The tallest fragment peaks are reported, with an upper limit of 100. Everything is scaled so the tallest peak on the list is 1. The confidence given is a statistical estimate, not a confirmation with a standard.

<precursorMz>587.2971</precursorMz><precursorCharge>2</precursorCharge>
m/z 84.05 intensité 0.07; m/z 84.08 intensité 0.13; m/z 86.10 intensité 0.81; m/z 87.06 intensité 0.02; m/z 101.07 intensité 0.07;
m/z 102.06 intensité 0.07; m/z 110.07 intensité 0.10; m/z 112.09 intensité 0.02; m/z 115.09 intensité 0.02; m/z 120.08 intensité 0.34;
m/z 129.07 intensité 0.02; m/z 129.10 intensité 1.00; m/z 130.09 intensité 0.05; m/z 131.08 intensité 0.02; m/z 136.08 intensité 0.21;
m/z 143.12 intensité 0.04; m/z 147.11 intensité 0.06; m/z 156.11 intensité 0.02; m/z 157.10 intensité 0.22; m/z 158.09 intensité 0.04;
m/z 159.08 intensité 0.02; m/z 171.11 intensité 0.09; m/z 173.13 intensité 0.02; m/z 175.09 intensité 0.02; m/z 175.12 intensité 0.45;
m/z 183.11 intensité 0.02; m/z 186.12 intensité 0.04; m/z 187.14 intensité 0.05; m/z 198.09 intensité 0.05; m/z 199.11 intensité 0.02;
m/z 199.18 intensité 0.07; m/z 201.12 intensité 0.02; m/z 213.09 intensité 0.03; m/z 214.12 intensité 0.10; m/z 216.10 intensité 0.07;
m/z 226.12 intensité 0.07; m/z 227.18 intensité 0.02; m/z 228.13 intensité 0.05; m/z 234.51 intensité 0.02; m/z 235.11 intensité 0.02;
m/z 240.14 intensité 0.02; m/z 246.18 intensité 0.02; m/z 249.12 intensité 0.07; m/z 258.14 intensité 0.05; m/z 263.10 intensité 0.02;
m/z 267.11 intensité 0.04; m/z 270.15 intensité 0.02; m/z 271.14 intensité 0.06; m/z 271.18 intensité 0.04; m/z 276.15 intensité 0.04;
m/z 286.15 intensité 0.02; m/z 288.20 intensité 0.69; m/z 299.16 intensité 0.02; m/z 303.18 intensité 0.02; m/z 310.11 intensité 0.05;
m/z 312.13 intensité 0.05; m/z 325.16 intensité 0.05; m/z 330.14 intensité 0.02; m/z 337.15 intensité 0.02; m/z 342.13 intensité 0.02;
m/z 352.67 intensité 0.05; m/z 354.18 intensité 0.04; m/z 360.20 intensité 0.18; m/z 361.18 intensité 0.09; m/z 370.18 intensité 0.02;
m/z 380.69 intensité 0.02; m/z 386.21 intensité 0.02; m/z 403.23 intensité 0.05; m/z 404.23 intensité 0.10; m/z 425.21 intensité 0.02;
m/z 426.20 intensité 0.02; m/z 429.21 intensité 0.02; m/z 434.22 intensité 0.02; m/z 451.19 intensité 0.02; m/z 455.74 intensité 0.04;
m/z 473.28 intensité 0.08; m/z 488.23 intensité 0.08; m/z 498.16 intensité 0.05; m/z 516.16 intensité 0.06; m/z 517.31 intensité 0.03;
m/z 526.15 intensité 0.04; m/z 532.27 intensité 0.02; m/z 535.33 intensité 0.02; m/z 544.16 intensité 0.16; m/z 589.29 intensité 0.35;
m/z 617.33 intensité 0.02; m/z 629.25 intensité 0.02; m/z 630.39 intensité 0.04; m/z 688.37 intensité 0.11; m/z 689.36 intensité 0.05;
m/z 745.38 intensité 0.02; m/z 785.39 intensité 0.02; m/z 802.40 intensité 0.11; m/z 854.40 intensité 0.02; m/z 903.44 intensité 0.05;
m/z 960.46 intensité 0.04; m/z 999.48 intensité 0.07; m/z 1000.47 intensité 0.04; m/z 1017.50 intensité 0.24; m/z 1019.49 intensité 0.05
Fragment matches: 175.12 -> y1; 288.20 -> y2; 403.23 -> y3; 532.27 -> y4; 589.29 -> y5; 688.37 -> y6; 802.40 -> y7; 903.44 -> y8; 1017.50 -> y10; 157.10 -> b1; 214.12 -> b2; 271.14 -> b3; 999.48 -> b10; 158.09 -> y1-NH3; 271.18 -> y2-NH3; 386.21 -> y3-NH3; 785.39 -> y7-NH3; 1000.47 -> y10-NH3; 354.18 -> b4-H2O; 129.10 -> a1; 186.12 -> a2; 131.08 -> int. GT-CO; 159.08 -> int. GT; 198.09 -> int. TN-H2O; 216.10 -> int. TN; 330.14 -> int. GGTN; 84.05 -> immonium E-H2O; 86.10 -> immonium L/I; 87.06 -> immonium N; 102.06 -> immonium E; 112.09 -> immonium R-NH3
Proposed sequence: (+43.01)-IGGTNVGEDIR [0.99]
PTMs: carbamylation on the N-terminus; Calculated mass: 1172.5786 Da; Matched intensity: 59%; From protein: Eukaryotic initiation factor 4A-III (EIF4A3, P38919); Taxon: Homo sapiens

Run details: Sample species: Homo sapiens. Sample conditions: material: lung tissue; clinical group: lung squamous cell carcinoma tumor; method: label-free LC-MS/MS, Q Exactive, basic reversed-phase fractionation; fraction: bRPLC fraction 02. Ion dissociation was performed by HCD.